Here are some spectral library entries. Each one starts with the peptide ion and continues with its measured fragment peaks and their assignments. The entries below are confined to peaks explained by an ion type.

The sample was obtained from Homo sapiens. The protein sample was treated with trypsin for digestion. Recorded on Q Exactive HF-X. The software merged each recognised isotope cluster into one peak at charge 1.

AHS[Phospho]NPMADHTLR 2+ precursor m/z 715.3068
> 209.104   100 = b(2)
> 278.126   73 = b(3)-H3PO4
> 392.170   35 = b(4)-H3PO4
> 526.309   44 = y(4)
> 630.801   25 = y(11)-H3PO4(2+)
> 666.315   63 = parent-H3PO4(2+)
> 843.413   20 = y(7)
> 940.474   92 = y(8)
> 941.463   29 = y(8) M+1
> 1054.507   94 = y(9)
> 1123.528   97 = y(10)-H3PO4
> 1124.546   26 = y(10)-H3PO4 M+1
Certainty: very strong, 99%

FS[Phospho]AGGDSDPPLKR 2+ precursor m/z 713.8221
> 217.098   2 = b(2)-H3PO4
> 230.077   2 = int. GGD
> 288.135   4 = b(3)-H3PO4
> 303.214   2 = y(2)
> 345.156   2 = b(4)-H3PO4
> 436.293   3 = int. PPLK
> 513.353   4 = y(4)
> 517.206   4 = b(6)-H3PO4
> 591.302   2 = y(12)-H3PO4(2+)
> 593.378   2 = y(5)-NH3
> 610.404   100 = y(5)
> 719.263   13 = b(8)-H3PO4
> 725.430   2 = y(6)
> 812.462   5 = y(7)
> 1041.534   14 = y(10)
> 1112.570   3 = y(11)
Certainty: very strong, 99%